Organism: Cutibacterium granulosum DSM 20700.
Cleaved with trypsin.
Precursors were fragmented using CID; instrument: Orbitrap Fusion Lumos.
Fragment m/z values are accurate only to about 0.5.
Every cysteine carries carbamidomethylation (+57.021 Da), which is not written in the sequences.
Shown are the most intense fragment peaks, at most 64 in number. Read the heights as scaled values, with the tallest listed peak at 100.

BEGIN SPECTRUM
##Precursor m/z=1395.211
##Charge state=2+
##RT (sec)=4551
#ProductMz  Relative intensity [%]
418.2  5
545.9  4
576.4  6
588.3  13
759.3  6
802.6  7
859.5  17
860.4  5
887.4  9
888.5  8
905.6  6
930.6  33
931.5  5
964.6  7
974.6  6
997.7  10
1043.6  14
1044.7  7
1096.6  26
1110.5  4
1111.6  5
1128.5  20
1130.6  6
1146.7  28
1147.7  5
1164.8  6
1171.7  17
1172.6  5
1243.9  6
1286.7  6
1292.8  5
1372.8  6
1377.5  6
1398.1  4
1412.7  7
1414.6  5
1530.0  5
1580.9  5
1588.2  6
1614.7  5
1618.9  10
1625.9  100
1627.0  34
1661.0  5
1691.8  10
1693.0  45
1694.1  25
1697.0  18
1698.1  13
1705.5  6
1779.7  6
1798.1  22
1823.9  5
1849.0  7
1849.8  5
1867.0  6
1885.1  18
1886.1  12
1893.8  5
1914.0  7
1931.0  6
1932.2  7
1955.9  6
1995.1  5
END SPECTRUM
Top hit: FTVNTLTGASTAPELDGALAGVDGIGWR [90%]
Modified residues: none | Formula: C123H193N33O41 | Calculated monoisotopic mass: 2788.4032 Da | Backbone bonds with an ion: 12 of 27
Identified fragments: 1625.9 = y_16+ | 1627.0 = y_16+ isotope | 930.6 = y_9+ | 1146.7 = b_12-H2O+ | 1096.6 = y_11-H2O+ | 1798.1 = y_18+ | 1885.1 = y_19+ | 1697.0 = y_17+ | 859.5 = y_8+ | 1171.7 = y_12+ | 1043.6 = y_10+ | 588.3 = y_5+ | 1698.1 = y_17+ isotope | 1886.1 = y_19+ isotope | 1618.9 = b_16+ | 887.4 = b_9-H2O+ | 964.6 = a_10+ | 1914.0 = b_20-NH3+ | 802.6 = y_7+ | 1044.7 = y_10+ isotope | 1932.2 = b_20+ isotope | 1931.0 = b_20+ | 1867.0 = y_19-H2O+ | 1286.7 = y_13+ | 905.6 = b_9+ | 759.3 = b_7-H2O+ | 974.6 = b_10-H2O+ | 1372.8 = b_14-H2O+ | 860.4 = y_8+ isotope | 931.5 = y_9+ isotope | 1995.1 = y_21-H2O+ | 1172.6 = y_12+ isotope | 418.2 = y_3+